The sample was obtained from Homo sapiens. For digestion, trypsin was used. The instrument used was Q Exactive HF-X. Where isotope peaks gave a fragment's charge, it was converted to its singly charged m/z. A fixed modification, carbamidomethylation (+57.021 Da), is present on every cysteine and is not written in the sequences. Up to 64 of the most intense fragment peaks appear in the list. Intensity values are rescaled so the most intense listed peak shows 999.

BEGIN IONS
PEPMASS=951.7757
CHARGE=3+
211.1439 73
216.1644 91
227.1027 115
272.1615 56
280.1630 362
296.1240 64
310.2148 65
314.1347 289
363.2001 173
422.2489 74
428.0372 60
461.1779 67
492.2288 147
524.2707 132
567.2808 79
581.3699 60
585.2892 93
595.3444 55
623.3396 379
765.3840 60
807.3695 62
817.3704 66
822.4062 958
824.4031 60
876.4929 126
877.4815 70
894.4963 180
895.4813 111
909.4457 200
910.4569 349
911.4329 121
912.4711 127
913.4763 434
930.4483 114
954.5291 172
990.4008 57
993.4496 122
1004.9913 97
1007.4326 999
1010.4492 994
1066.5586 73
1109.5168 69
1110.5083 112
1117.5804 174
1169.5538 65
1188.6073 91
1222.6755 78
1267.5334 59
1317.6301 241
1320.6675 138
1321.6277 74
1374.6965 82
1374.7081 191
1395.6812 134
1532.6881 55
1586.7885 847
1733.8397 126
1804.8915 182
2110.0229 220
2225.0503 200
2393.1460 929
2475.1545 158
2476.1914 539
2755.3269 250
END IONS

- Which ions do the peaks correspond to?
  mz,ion
422.2489,y4
822.4062,y8
954.5291,y9 +K(+4.03)
1117.5804,y10 +Y
1188.6073,y11 +A
1374.7081,y12 +W
1586.7885,y14 +PD
1733.8397,y15 +F
1804.8915,y16 +A
1004.9913,y18++ +GF
2110.0229,y19 +T
2225.0503,y20 +D
2393.1460,y22 +PA
280.1630,b2 +M(+15.99)K(+4.03)
461.1779,b3 +T(+79.97)
1267.5334,b11
2476.1914,y23-H3PO4
216.1644,b2-CH4SO
363.2001,b3-H3PO4
1169.5538,b11-H3PO4
585.2892,b11-H3PO4++
930.4483,precursor-CH4SO+++
227.1027,internal PE
296.1240,internal PES-H2O
314.1347,internal PES
765.3840,internal PDWAYK(+4.03)

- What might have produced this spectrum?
  #1 M(+15.99)K(+4.03)T(+79.97)PADTGFAFPDWAYK(+4.03)PESSPGSR(+6.02) (very high, 99%)